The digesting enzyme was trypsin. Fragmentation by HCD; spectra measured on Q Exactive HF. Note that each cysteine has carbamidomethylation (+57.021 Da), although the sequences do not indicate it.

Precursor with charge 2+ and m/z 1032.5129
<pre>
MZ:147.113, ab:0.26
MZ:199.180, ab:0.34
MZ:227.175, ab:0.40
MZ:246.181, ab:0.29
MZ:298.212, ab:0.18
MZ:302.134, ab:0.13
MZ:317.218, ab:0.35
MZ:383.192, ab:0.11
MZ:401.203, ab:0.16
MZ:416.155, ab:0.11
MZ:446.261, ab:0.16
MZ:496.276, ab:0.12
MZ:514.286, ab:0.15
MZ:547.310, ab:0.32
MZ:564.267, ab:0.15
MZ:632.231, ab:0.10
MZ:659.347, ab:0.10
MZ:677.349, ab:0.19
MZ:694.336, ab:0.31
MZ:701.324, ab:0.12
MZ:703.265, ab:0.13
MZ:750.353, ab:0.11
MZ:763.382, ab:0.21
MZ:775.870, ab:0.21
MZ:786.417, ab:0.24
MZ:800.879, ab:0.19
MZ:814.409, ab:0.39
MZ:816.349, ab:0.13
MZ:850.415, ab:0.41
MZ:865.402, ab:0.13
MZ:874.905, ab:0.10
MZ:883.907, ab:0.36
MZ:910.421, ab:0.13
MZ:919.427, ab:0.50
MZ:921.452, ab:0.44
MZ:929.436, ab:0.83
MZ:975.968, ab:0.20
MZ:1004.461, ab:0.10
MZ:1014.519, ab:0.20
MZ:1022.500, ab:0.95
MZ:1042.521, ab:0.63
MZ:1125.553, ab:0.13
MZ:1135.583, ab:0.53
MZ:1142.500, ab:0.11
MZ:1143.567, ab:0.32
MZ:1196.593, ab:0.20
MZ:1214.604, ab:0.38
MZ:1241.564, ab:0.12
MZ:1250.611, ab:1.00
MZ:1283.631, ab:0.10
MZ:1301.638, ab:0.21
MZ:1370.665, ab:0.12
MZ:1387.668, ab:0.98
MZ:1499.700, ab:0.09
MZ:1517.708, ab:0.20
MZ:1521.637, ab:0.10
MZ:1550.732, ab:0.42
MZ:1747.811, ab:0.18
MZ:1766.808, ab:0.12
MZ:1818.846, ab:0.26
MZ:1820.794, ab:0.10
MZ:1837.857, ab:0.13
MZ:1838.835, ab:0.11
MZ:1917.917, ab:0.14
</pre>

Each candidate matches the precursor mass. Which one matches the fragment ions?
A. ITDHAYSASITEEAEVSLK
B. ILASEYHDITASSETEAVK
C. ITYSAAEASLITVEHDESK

Choice B (ILASEYHDITASSETEAVK). b and y ions with a match: 4 for A, 34 for B and 3 for C.

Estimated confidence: 99%
Assigned peaks: 147.113 y1; 199.180 a2; 227.175 b2; 246.181 y2; 298.212 b3; 302.134 int TEA; 317.218 y3; 401.203 int LASE; 416.155 int YHD; 446.261 y4; 496.276 b5-H2O; 514.286 b5; 547.310 y5; 677.349 b6; 694.336 y13^2+; 750.353 b14-H2O^2+; 763.382 y7; 775.870 y14^2+; 786.417 a7; 800.879 b15-H2O^2+; 814.409 b7; 850.415 y8; 865.402 b16-H2O^2+; 874.905 y16-H2O^2+; 883.907 y16^2+; 910.421 y17-H2O^2+; 919.427 y17^2+; 921.452 y9; 929.436 b8; 975.968 y18^2+; 1014.519 a9; 1022.500 y10; 1042.521 b9; 1125.553 b10-H2O; 1135.583 y11; 1143.567 b10; 1196.593 b11-H2O; 1214.604 b11; 1250.611 y12; 1283.631 b12-H2O; 1301.638 b12; 1370.665 b13-H2O; 1387.668 y13; 1499.700 b14-H2O; 1517.708 b14; 1550.732 y14; 1747.811 b16; 1766.808 y16; 1818.846 b17; 1837.857 y17; 1917.917 b18